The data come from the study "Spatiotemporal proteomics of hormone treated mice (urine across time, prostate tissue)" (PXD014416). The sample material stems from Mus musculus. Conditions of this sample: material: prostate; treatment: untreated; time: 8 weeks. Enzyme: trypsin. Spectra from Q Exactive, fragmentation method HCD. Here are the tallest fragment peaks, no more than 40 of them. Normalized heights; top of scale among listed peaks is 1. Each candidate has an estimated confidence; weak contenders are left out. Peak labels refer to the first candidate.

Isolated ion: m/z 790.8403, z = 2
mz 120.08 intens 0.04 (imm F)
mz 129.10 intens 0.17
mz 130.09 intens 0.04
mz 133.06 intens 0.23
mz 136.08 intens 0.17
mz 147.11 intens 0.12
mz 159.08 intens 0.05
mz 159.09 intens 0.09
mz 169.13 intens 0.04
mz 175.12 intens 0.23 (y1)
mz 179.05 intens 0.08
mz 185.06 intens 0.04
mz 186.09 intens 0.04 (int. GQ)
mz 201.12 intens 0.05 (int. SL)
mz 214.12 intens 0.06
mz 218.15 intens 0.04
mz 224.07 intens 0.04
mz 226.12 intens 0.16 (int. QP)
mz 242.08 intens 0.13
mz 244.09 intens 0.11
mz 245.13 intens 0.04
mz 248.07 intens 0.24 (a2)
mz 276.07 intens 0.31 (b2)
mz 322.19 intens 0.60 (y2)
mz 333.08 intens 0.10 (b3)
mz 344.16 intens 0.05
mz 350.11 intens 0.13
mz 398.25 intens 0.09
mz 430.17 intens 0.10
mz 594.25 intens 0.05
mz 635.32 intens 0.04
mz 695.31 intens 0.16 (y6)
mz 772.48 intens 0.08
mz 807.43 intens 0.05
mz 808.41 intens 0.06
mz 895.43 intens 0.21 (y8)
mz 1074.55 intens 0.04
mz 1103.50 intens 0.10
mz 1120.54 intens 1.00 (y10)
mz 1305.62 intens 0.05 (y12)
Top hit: N[Deamidated]C[Carbamidomethyl]GQPQSLSNGDFR, 0.99
PTMs: deamidation on N1 and carbamidomethylation on C2; Elemental formula: C63H97N21O25S; Calculated monoisotopic mass: 1579.6685 Da; Error: -1.6 ppm; Explained intensity: 59%; Bond coverage: 7 of 13; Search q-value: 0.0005; Neutral mass: 1579.666 Da